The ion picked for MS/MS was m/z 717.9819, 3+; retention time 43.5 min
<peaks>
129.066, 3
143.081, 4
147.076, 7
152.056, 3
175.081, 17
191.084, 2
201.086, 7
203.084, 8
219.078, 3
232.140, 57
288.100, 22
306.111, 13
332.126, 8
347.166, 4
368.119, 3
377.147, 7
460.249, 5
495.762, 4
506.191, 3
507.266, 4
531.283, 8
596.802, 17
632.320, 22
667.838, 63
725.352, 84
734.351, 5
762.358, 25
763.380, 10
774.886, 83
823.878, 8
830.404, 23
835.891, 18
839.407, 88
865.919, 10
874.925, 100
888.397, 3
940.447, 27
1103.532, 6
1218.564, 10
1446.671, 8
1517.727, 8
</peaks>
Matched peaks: 232.140 -> y2 +GR, 347.166 -> y3 +D, 460.249 -> y4 +I, 823.878 -> y15^2+, 888.397 -> y16^2+ +E, 306.111 -> b3 +SSM, 377.147 -> b4 +A, 506.191 -> b5 +E, 763.380 -> y7-H3PO4, 495.762 -> y9-H3PO4^2+, 531.283 -> y10-H3PO4^2+, 596.802 -> y11-H3PO4^2+, 632.320 -> y12-H3PO4^2+, 667.838 -> y13-H3PO4^2+, 725.352 -> y14-H3PO4^2+, 774.886 -> y15-H3PO4^2+, 839.407 -> y16-H3PO4^2+, 874.925 -> y17-H3PO4^2+, 940.447 -> y18-H3PO4^2+, 288.100 -> b3-H2O, 147.076 -> a2, 143.081 -> AA internal, 191.084 -> SM-CO internal, 201.086 -> AE internal, 203.084 -> MA internal, 219.078 -> SM internal, 332.126 -> MAE internal
Peptide call: SSMAEVDAAMAARPHS[Phospho]IDGR
Est. probability: 99%
Modified residues: phosphorylation on S16
Chemical formula: C83H139N28O33PS2
Calculated monoisotopic mass: 2150.9238 Da
Precursor mass error: +0.0 ppm
Bonds covered: 6 of 19
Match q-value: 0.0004
From protein: Heterogeneous nuclear ribonucleoproteins A2/B1 (HNRNPA2B1, P22626)
Protein positions: 70-89

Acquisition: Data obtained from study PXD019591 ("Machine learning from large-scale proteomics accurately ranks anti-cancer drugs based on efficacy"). This one is from Homo sapiens. Experimental condition: material: cancer cell line. Digestion of the proteins employed trypsin. The mass spectrometer was Q Exactive Plus.